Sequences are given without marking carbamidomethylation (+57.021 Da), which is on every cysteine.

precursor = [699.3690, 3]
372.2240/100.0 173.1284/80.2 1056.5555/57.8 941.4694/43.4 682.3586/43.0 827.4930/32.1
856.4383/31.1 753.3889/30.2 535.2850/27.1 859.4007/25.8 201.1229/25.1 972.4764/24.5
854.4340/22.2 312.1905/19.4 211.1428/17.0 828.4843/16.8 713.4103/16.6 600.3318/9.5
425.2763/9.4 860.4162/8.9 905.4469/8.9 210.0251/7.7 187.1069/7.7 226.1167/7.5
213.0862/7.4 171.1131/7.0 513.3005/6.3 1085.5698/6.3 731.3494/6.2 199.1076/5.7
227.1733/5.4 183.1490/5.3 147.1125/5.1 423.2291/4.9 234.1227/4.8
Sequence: TVGDKVILDDVSTAFYPGAK - 99%
Mods: none
Monoisotopic mass: 2095.0837 Da
Intensity explained: 65%
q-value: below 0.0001
Protein match: Energy-dependent translational throttle protein EttA (ettA, A0A9R0P399)
Taxon: Amycolatopsis mediterranei
Observed mass: 2095.085 Da
Identified fragments: 147.11 is y1; 173.13 is a2; 187.11 is internal VS; 201.12 is b2; 226.12 is internal PGA; 227.17 is internal IL; 372.22 is y4; 535.29 is y5; 600.33 is b6; 682.36 is y6; 713.41 is b7; 753.39 is y7; 854.43 is y8; 941.47 is y9; 1056.56 is b10

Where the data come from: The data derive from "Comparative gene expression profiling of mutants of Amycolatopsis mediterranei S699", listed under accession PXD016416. Taxonomy: Amycolatopsis mediterranei S699. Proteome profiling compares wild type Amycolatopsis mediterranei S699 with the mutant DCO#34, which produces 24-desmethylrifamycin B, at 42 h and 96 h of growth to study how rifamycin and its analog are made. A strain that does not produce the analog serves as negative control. Recorded for this sample: material: cells. The digest was prepared with trypsin. MS instrument: Q Exactive.